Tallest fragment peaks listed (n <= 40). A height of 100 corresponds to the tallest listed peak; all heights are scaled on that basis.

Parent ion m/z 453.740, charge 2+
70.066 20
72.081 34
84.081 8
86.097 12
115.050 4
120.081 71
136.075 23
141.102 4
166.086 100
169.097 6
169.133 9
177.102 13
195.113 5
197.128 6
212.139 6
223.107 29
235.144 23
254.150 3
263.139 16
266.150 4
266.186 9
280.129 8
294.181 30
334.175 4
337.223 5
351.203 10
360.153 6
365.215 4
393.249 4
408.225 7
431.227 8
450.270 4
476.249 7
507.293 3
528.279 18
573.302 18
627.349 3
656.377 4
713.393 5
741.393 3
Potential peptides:
* VYAPPVGGF (confidence 99%)
PTMs: none | Bonds covered: 7 of 8 | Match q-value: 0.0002 | Protein: Proteasome subunit beta type-7 (PSMB7, Q99436) | Taxon: Homo sapiens | Precursor neutral mass: 905.465 Da
Annotation:
- immonium P, 70.07
- immonium V, 72.08
- internal-GG, 115.05
- immonium F, 120.08
- immonium Y, 136.08
- internal-AP-CO, 141.10
- y1, 166.09
- internal-AP, 169.10
- internal-PV-CO, 169.13
- internal-PP, 195.11
- internal-PV, 197.13
- y2, 223.11
- a2, 235.14
- internal-PVG, 254.15
- b2, 263.14
- internal-APP, 266.15
- y3, 280.13
- internal-PPV, 294.18
- b3, 334.18
- internal-PPVG, 351.20
- internal-APPV, 365.22
- internal-PPVGG, 408.23
- b4, 431.23
- y5, 476.25
- b5, 528.28
- y6, 573.30
- b6, 627.35
- a8, 713.39
- b8, 741.39

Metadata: organism=Homo sapiens. Sample conditions: extract: MHC class I immunoprecipitated peptides. Proteolytic digestion was not part of the sample preparation. The measurements were made on orbitrap.